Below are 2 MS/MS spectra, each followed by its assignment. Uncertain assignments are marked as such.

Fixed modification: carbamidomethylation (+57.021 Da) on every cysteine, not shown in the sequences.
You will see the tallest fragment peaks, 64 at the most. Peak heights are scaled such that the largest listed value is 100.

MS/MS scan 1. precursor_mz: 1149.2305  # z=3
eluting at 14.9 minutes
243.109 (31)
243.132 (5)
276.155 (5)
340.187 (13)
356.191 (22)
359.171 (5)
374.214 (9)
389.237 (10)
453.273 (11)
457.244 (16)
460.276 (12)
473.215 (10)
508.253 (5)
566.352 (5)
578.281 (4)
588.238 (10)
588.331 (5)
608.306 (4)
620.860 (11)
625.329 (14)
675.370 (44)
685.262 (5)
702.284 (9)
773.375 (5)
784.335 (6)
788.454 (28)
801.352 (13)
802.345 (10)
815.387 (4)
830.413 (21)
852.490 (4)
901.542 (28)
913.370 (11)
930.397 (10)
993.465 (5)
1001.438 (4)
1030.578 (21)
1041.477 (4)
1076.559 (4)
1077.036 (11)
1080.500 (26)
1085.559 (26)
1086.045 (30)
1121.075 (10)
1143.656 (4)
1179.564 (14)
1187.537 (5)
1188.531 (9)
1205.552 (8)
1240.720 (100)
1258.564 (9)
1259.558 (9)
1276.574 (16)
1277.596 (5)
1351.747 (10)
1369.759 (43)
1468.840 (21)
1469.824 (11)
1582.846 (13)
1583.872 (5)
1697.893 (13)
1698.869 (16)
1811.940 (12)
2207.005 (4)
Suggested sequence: NQLTSVGDEGGFAPNFNNN(+0.98)VEPLEIISQAIEK
Match confidence: 0.55
Competing matches: NQLTSVGDEGGFAPNFNN(+0.98)NVEPLEIISQAIEK (0.35); NQLTSVGDEGGFAPNFN(+0.98)NNVEPLEIISQAIEK (0.05)
The fragments leave the site open.
Assignments under the best match: 243.11: b2, 276.16: y2, 340.19: int(EPL), 356.19: b3, 359.17: int(PNF), 389.24: y3, 453.27: int(PLEI), 457.24: b4, 460.28: y4, 473.22: int(PNFN), 566.35: int(PLEII), 588.33: y5, 620.86: y11^2+, 625.33: b6-H2O, 675.37: y6, 702.28: int(PNFNNN(+0.98)), 788.45: y7, 815.39: b8, 901.54: y8, 1001.44: b10, 1030.58: y9, 1076.56: y19-H2O^2+, 1077.04: y19-NH3^2+, 1085.56: y19^2+, 1121.08: y20^2+, 1143.66: y10, 1187.54: b12-H2O, 1188.53: b12-NH3, 1205.55: b12, 1240.72: y11, 1258.56: b13-H2O, 1259.56: b13-NH3, 1276.57: b13, 1351.75: y12-H2O, 1369.76: y12, 1468.84: y13, 1583.87: y14, 1697.89: y15, 1811.94: y16

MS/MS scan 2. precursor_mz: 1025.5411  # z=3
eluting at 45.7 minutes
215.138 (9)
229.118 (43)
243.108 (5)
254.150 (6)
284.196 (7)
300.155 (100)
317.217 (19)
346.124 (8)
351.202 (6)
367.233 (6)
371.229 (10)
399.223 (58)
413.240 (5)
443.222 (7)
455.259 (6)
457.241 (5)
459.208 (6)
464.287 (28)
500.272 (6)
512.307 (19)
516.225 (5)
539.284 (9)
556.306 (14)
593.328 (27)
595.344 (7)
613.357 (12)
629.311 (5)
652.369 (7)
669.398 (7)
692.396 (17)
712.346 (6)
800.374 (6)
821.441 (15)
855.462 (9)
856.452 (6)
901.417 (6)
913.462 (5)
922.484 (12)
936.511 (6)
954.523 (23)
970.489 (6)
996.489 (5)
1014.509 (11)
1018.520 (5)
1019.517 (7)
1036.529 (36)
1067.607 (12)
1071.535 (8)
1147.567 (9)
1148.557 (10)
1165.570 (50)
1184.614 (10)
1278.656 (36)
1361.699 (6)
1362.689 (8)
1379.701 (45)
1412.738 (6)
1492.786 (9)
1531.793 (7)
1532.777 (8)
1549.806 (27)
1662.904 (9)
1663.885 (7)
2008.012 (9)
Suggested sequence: DIAVLTGGQVISEELGLTLENTEVEFLGK
Match confidence: 0.75
Competing matches: something else (0.25)
Assignments: 215.14: int(LT), 229.12: b2, 243.11: int(GGQ), 284.20: int(IAV), 300.16: b3, 317.22: y3, 346.12: int(SEE), 371.23: a4, 399.22: b4, 413.24: int(ELGL), 459.21: int(ISEE), 464.29: y4, 512.31: b5, 593.33: y5, 595.34: b6-H2O, 613.36: b6, 652.37: b7-H2O, 692.40: y6, 821.44: y7, 855.46: b9, 922.48: y8, 936.51: b10-H2O, 954.52: b10, 1018.52: y9-H2O, 1036.53: y9, 1067.61: b11, 1147.57: y10-H2O, 1165.57: y10, 1278.66: y11, 1361.70: y12-H2O, 1379.70: y12, 1492.79: y13, 1531.79: y14-H2O, 1532.78: y14-NH3, 1549.81: y14, 1662.90: y15, 2008.01: y18

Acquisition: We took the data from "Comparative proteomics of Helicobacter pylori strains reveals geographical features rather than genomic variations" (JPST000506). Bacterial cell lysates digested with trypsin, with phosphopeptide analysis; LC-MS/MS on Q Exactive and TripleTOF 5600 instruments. Sample conditions: organism: Helicobacter pylori. The digestion used trypsin.